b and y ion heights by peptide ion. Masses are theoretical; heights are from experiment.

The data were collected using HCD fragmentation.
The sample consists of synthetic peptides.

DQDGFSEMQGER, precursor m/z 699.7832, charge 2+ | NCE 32
175.119 / 57.6 "y1"; 244.093 / 40.2 "b2"; 304.162 / 3.0 "y2"; 359.120 / 12.7 "b3"; 361.183 / 23.0 "y3";
416.141 / 11.6 "b4"; 489.242 / 16.8 "y4"; 492.216 / 6.0 "y8++"; 563.210 / 3.3 "b5"; 620.282 / 40.1 "y5";
749.325 / 29.4 "y6"; 836.357 / 100.0 "y7"; 983.425 / 26.5 "y8"; 1040.447 / 62.6 "y9"; 1155.474 / 73.5 "y10"

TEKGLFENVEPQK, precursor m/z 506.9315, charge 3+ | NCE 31
147.113 / 8.9 "y1"; 186.616 / 0.9 "y3++"; 231.098 / 11.0 "b2"; 275.171 / 6.6 "y2"; 338.687 / 2.7 "b6++";
357.693 / 1.8 "y6++"; 359.193 / 2.7 "b3"; 372.224 / 100.0 "y3"; 403.208 / 4.7 "b7++"; 416.214 / 3.7 "b4";
460.230 / 6.5 "b8++"; 501.267 / 26.4 "y4"; 509.764 / 2.0 "b9++"; 529.298 / 20.2 "b5"; 600.335 / 19.8 "y5";
644.848 / 8.4 "y11++"; 676.366 / 23.2 "b6"; 714.378 / 31.8 "y6"; 805.409 / 14.3 "b7"; 843.421 / 9.1 "y7";
919.452 / 18.7 "b8"; 990.489 / 1.7 "y8"; 1018.520 / 1.5 "b9"; 1147.563 / 1.1 "b10"; 1160.595 / 1.2 "y10"

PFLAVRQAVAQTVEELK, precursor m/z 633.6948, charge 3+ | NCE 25
147.113 / 9.0 "y1"; 245.128 / 60.2 "b2"; 260.197 / 12.5 "y2"; 342.713 / 2.7 "b6++"; 358.213 / 20.9 "b3";
359.703 / 1.2 "y6++"; 389.239 / 4.8 "y3"; 406.742 / 4.0 "b7++"; 423.732 / 4.1 "y7++"; 429.250 / 8.3 "b4";
442.261 / 33.6 "b8++"; 459.251 / 5.6 "y8++"; 491.795 / 30.9 "b9++"; 508.785 / 2.7 "y9++"; 518.282 / 5.8 "y4";
527.314 / 14.1 "b10++"; 528.318 / 3.5 "b5"; 544.303 / 0.9 "y10++"; 591.343 / 11.9 "b11++"; 617.350 / 8.3 "y5";
641.867 / 8.9 "b12++"; 684.419 / 1.2 "b6"; 686.383 / 7.5 "y12++"; 691.401 / 1.3 "b13++"; 718.398 / 15.1 "y6";
735.917 / 16.8 "y13++"; 755.922 / 2.7 "b14++"; 771.436 / 52.2 "y14++"; 820.444 / 6.8 "b15++"; 827.978 / 100.0 "y15++";
846.457 / 11.1 "y7"; 876.986 / 1.4 "b16++"; 883.515 / 5.6 "b8"; 901.512 / 37.6 "y16++"; 917.494 / 18.7 "y8";
982.583 / 5.8 "b9"; 1016.562 / 3.0 "y9"; 1053.620 / 3.2 "b10"

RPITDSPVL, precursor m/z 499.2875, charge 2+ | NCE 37
132.102 / 16.7 "y1"; 231.170 / 1.0 "y2"; 234.650 / 0.9 "b4++"; 254.161 / 2.7 "b2"; 328.223 / 1.9 "y3";
335.680 / 5.3 "b6++"; 367.245 / 7.0 "b3"; 384.206 / 2.7 "b7++"; 468.293 / 3.6 "b4"; 583.320 / 44.6 "b5";
670.352 / 100.0 "b6"; 767.405 / 2.3 "b7"; 866.473 / 12.5 "b8"

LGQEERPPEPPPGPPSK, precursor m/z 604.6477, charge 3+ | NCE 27
147.113 / 8.2 "y1"; 171.113 / 15.5 "b2"; 299.171 / 11.7 "b3"; 340.192 / 9.8 "y7++"; 388.719 / 64.8 "y8++";
428.214 / 5.9 "b4"; 454.235 / 4.1 "b8++"; 518.757 / 18.3 "b9++"; 550.293 / 9.2 "y11++"; 567.283 / 16.1 "b10++";
582.325 / 17.4 "y6"; 628.343 / 6.7 "y12++"; 679.377 / 19.6 "y7"; 692.865 / 37.1 "y13++"; 713.358 / 8.9 "b6";
757.386 / 76.3 "y14++"; 776.430 / 32.2 "y8"; 821.415 / 31.1 "y15++"; 849.926 / 100.0 "y16++"; 1036.506 / 27.1 "b9"

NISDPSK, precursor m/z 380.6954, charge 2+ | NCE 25
147.113 / 43.6 "y1"; 228.134 / 16.0 "b2"; 234.145 / 5.2 "y2"; 315.166 / 5.6 "b3"; 323.674 / 3.4 "y6++";
331.198 / 72.3 "y3"; 446.225 / 10.1 "y4"; 533.257 / 100.0 "y5"

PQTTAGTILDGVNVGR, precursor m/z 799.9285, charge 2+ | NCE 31
175.119 / 7.9 "y1"; 226.119 / 100.0 "b2"; 232.140 / 11.1 "y2"; 327.166 / 44.8 "b3"; 331.209 / 3.5 "y3";
428.214 / 14.3 "b4"; 445.252 / 14.4 "y4"; 499.251 / 12.0 "b5"; 544.320 / 2.9 "y5"; 556.273 / 3.4 "b6";
601.342 / 67.3 "y6"; 657.320 / 4.2 "b7"; 716.369 / 27.6 "y7"; 751.402 / 3.9 "y15++"; 770.404 / 3.4 "b8";
829.453 / 46.9 "y8"; 883.488 / 2.3 "b9"; 942.537 / 27.8 "y9"; 998.515 / 4.9 "b10"; 1043.584 / 17.2 "y10";
1100.606 / 63.0 "y11"; 1154.605 / 3.2 "b12"; 1171.643 / 41.9 "y12"; 1272.691 / 34.0 "y13"; 1373.738 / 63.1 "y14";
1501.797 / 4.0 "y15"